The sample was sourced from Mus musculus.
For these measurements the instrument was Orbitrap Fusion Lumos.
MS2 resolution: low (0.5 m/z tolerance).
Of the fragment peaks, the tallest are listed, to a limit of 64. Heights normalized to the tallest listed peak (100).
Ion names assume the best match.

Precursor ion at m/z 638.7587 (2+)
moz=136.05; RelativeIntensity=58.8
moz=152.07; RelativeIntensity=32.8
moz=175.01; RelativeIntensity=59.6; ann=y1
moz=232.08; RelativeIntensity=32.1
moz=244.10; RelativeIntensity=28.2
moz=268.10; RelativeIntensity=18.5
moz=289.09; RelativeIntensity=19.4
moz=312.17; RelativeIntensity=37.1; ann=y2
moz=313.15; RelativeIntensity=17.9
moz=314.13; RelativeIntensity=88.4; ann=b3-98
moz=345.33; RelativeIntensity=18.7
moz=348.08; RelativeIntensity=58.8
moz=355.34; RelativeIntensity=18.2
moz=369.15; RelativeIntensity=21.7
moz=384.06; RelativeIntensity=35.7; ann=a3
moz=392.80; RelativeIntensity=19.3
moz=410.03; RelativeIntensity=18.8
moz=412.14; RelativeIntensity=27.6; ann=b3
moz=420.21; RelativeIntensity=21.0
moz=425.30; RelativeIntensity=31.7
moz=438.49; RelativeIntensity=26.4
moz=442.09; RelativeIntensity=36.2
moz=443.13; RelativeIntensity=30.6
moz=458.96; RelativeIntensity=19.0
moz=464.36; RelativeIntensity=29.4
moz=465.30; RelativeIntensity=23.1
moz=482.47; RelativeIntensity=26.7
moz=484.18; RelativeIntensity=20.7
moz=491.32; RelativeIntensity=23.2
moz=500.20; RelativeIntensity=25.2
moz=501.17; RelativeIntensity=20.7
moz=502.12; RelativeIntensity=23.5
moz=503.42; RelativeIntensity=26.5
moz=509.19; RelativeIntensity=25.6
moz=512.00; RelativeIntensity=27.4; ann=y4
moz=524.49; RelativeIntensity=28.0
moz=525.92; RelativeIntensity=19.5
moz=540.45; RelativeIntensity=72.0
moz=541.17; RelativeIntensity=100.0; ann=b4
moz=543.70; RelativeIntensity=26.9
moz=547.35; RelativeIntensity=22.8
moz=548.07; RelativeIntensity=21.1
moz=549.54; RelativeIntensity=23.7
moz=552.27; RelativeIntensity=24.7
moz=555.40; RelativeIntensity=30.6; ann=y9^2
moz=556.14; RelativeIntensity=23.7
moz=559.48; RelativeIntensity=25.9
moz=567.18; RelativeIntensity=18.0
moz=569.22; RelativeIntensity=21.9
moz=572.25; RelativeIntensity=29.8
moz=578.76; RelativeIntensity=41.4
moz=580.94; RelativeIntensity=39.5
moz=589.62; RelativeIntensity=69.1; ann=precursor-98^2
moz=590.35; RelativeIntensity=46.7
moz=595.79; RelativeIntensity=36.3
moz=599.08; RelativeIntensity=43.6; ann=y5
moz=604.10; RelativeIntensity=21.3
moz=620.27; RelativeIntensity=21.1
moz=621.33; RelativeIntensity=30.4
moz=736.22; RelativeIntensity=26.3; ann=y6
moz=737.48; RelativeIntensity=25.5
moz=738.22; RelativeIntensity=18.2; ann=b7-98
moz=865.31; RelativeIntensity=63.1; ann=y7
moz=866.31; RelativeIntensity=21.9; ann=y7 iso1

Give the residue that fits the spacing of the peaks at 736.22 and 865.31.
The peaks are 129.09 apart, matching glutamate (E) with residue mass 129.04.

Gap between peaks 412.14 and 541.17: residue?
They sit 129.03 apart, and that matches glutamate (E) (residue mass 129.04).

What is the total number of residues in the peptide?
10 residues in total.

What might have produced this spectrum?
S(ph)PFEHSAEHR, confident, 99%

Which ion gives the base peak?
m/z 541.17: b4, the first 4 residues (SPFE), charge 1+.

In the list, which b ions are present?
b3 and b4.

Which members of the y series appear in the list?
y1, y2, y4, y5, y6, y7 and y9.